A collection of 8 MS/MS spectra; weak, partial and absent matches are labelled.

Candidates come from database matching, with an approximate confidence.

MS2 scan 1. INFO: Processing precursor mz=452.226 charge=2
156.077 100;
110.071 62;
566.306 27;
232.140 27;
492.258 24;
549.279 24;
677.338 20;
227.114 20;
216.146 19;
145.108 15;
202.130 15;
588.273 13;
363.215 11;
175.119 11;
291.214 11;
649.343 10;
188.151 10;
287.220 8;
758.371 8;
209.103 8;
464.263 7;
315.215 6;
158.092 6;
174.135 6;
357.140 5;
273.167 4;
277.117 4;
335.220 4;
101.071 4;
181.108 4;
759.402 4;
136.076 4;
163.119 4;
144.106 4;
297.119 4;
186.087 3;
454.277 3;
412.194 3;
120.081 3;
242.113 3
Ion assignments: 156.077 [y1]; 227.114 [y2]; 412.194 [y4]; 216.146 [b1]; 363.215 [b2]; 492.258 [b3]; 549.279 [b4]; 677.338 [b5]; 209.103 [y2-H2O]; 188.151 [a1]; 335.220 [a2]; 464.263 [a3]; 649.343 [a5]; 158.092 [int GQ-CO]; 186.087 [int GQ]; 277.117 [int FE]; 101.071 [imm(Q)]; 110.071 [imm(H)]; 120.081 [imm(F)]; 145.108 [cleaved tag]
Possible sequences:
1. [+144.1021]-AFEGQAH: confident

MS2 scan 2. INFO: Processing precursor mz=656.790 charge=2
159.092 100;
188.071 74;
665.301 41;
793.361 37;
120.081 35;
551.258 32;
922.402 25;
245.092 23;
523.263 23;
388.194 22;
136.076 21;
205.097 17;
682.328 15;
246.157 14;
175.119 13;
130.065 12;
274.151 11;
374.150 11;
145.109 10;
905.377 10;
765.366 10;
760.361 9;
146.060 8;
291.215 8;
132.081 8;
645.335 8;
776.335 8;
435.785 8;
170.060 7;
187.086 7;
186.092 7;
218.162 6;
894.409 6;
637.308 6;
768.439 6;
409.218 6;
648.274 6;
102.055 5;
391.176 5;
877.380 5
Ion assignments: 205.097 [y1]; 391.176 [y2]; 648.274 [y4]; 274.151 [b1]; 388.194 [b2]; 551.258 [b3]; 665.301 [b4]; 793.361 [b5]; 922.402 [b6]; 187.086 [y1-H2O]; 776.335 [b5-NH3]; 905.377 [b6-NH3]; 246.157 [a1]; 523.263 [a3]; 637.308 [a4]; 765.366 [a5]; 894.409 [a6]; 102.055 [imm(E)]; 136.076 [imm(Y)]; 159.092 [imm(W)]; 145.109 [cleaved tag]
Possible sequences:
1. [+144.1021]-ENYNQEWW: confident

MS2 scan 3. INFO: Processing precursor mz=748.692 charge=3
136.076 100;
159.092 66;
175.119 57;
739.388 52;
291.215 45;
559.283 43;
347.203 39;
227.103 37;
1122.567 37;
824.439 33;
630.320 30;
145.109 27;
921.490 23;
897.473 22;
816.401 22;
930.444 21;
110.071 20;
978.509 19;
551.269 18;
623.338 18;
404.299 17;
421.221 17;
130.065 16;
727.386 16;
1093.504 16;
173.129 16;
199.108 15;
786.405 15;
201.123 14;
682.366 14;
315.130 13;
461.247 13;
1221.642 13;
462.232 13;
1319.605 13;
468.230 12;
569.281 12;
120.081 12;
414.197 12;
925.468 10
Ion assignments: 175.119 [y1]; 347.203 [y3]; 462.232 [y4]; 559.283 [y5]; 630.320 [y6]; 816.401 [y7]; 930.444 [y8]; 1093.504 [y9]; 1319.605 [y11]; 468.230 [b3]; 569.281 [b4]; 682.366 [b5]; 739.388 [b6]; 925.468 [b7]; 551.269 [b4-H2O]; 897.473 [a7]; 199.108 [int PE-CO]; 227.103 [int PE]; 110.071 [imm(H)]; 136.076 [imm(Y)]; 159.092 [imm(W)]; 145.109 [cleaved tag]
Possible sequences:
1. [+144.1021]-HGETLGWPEYNWAPN[+0.9840]TAR: confident

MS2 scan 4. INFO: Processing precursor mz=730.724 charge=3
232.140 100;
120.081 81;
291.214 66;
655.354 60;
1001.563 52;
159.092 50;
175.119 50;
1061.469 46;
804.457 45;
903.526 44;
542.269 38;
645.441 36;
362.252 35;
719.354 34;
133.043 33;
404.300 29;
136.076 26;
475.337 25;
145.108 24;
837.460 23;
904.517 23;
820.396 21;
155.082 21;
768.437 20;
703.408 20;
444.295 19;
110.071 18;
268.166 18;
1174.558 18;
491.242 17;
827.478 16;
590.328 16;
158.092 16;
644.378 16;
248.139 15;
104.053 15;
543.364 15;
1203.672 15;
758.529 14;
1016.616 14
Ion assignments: 291.214 [y1]; 404.300 [y2]; 1001.563 [y7]; 542.269 [b5]; 655.354 [b6]; 768.437 [b7]; 644.378 [y4-NH3]; 268.166 [int LPG]; 120.081 [imm(F)]; 133.043 [imm(C(cam))]; 159.092 [imm(W)]; 145.108 [cleaved tag]
Possible sequences:
1. [+144.1021]-GEPGGILC[+57.0215]FLPGWQEIK[+144.1021] isolated at M+1: fairly confident

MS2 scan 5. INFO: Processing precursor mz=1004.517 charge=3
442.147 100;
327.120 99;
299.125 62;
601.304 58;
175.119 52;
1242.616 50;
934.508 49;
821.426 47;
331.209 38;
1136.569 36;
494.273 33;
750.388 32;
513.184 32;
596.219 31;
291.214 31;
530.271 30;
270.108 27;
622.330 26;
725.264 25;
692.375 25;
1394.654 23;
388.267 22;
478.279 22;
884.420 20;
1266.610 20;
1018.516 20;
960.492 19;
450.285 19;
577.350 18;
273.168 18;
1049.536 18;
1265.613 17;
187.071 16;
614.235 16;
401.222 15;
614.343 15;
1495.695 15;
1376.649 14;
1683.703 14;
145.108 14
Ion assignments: 175.119 [y1]; 960.492 [y8]; 1242.616 [y11]; 273.168 [b1]; 401.222 [b2]; 530.271 [b3]; 601.304 [b4]; 145.108 [cleaved tag]
Possible sequences:
1. [+144.1021]-QQEAPSNLSVNELLTPQGPSPFTQQR isolated at M+1: fairly confident

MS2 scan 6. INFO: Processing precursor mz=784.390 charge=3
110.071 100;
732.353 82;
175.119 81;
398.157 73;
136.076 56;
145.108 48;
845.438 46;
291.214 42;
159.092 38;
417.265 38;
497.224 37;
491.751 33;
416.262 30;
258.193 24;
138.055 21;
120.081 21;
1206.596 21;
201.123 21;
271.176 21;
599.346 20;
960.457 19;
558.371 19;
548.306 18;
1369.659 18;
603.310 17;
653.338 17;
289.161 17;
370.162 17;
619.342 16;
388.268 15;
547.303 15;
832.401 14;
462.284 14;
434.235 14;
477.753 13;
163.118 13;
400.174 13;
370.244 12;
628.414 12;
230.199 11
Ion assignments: 175.119 [y1]; 434.235 [y4]; 832.401 [y7]; 960.457 [y8]; 1206.596 [y10]; 1369.659 [y11]; 258.193 [b1]; 603.310 [b4]; 732.353 [b5]; 845.438 [b6]; 491.751 [b7(2+)]; 230.199 [a1]; 110.071 [imm(H)]; 120.081 [imm(F)]; 136.076 [imm(Y)]; 145.108 [cleaved tag]
Possible sequences:
1. [+144.1021]-ITS[+27.9949]EELHYFVQNHFTSAR: leaning
2. [+144.1021]-IT[+27.9949]SEELHYFVQNHFTSAR: doubtful
The doubt is over which residue is modified.

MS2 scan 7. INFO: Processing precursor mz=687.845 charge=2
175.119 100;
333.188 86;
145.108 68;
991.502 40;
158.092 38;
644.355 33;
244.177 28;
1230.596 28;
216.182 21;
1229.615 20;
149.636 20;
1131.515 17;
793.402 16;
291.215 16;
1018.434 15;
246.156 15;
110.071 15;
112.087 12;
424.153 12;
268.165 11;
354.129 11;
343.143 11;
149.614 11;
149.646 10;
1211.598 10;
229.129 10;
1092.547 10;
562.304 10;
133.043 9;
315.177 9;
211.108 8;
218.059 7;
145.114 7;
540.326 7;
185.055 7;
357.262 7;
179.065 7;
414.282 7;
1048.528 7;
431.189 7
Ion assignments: 175.119 [y1]; 246.156 [y2]; 333.188 [y3]; 1018.434 [y10]; 1131.515 [y11]; 244.177 [b1]; 357.262 [b2]; 414.282 [b3]; 540.326 [b5]; 158.092 [y1-NH3]; 229.129 [y2-NH3]; 315.177 [y3-H2O]; 431.189 [y4-NH3]; 216.182 [a1]; 218.059 [int GC[+57.0215]]; 112.087 [imm(R-NH3)]; 133.043 [imm(C(cam))]; 145.108 [cleaved tag]
Possible sequences:
1. [+144.1021]-VIGS[-18.0106]GC[+57.0215]NLDSAR: leaning
2. [+144.1021]-VIGSGC[+57.0215]NLD[-18.0106]SAR: doubtful
The doubt is over which residue is modified.

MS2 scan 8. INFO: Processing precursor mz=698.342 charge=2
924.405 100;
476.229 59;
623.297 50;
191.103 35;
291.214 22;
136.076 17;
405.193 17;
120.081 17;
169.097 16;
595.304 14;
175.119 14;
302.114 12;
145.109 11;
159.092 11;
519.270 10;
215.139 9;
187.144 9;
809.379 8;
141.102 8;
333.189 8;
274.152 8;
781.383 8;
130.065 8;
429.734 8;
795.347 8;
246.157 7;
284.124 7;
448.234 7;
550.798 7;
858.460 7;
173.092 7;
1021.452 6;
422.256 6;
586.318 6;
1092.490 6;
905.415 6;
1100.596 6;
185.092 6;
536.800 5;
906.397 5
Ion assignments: 191.103 [y2]; 274.152 [b1]; 405.193 [b2]; 476.229 [b3]; 623.297 [b4]; 809.379 [b5]; 924.405 [b6]; 1021.452 [b7]; 1092.490 [b8]; 173.092 [y2-H2O]; 906.397 [b6-H2O]; 246.157 [a1]; 448.234 [a3]; 595.304 [a4]; 781.383 [a5]; 141.102 [int PA-CO]; 169.097 [int PA]; 187.144 [int IT-CO]; 215.139 [int IT]; 284.124 [int DPA]; 302.114 [int WD]; 120.081 [imm(F)]; 159.092 [imm(W)]; 145.109 [cleaved tag]
Possible sequences:
1. [+144.1021]-EMAFWDPAITA: confident

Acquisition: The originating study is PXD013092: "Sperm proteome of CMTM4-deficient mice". Origin (species): Mus musculus. The sample: material: sperm; itraq mix: Cmtm4 knockout and wild type. The peptides come from proteins digested with trypsin. These spectra were measured on Q Exactive.